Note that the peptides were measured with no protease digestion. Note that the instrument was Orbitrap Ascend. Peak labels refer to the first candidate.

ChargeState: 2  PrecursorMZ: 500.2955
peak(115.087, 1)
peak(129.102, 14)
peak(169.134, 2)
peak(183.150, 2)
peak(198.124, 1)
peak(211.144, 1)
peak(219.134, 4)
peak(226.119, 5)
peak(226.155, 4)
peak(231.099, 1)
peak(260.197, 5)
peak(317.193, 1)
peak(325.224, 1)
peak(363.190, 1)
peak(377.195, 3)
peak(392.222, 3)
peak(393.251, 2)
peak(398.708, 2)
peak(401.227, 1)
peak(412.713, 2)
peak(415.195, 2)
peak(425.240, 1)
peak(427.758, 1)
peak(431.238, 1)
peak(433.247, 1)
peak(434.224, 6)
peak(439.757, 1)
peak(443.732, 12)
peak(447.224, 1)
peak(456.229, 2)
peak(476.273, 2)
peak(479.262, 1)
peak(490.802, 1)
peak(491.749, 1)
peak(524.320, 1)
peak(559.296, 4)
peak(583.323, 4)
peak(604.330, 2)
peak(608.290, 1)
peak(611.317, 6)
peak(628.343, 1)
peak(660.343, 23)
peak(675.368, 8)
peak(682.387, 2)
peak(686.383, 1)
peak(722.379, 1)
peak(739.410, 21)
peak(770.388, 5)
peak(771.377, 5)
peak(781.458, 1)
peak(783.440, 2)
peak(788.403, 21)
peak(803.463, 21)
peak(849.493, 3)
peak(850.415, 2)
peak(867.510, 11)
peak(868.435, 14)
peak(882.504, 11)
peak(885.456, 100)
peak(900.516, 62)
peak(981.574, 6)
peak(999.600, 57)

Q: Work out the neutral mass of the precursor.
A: It comes to 998.576 Da, via (m/z − 1.00728) × 2.

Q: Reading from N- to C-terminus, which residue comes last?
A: V = valine.

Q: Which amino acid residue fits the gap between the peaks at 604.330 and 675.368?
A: Subtraction gives 71.038, which matches the residue mass of alanine (A) (71.037).

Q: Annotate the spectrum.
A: 219.134: y2 | 476.273: y4 | 604.330: y5 | 675.368: y6 | 803.463: y7 | 900.516: y8 | 325.224: b3 | 524.320: b5 | 781.458: b7 | 882.504: b8 | 433.247: b8-NH3++ | 169.134: a2 | 682.387: int(PKAQKE)

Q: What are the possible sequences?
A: {"VPKAQKETV": 0.99}